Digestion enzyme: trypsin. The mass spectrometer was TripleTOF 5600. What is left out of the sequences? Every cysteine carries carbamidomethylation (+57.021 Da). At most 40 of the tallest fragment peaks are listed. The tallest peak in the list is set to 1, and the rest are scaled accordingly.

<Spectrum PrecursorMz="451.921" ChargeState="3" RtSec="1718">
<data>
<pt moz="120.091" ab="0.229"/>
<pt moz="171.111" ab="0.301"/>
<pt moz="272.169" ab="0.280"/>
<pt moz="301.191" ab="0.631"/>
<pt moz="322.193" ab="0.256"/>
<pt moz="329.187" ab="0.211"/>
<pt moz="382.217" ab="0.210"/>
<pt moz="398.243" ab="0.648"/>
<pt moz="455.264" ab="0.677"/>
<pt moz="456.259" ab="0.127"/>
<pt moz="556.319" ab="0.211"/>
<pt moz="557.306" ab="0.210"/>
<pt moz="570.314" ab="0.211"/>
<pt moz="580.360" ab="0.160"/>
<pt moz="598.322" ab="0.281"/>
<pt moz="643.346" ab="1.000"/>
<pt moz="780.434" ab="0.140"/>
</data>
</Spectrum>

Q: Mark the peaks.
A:
mz,ion
301.191,y3
398.243,y4
455.264,y5
556.319,y6
643.346,y7
329.187,b4
598.322,b7
382.217,b5-18
780.434,b9-18

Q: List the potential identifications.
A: TGIGAPTISTGPPGK
P(correct): 0.99
Close rivals: none

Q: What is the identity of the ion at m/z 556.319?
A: m/z 556.319 is labelled y6, which refers to the last 6 residues (TGPPGK), charge 1+.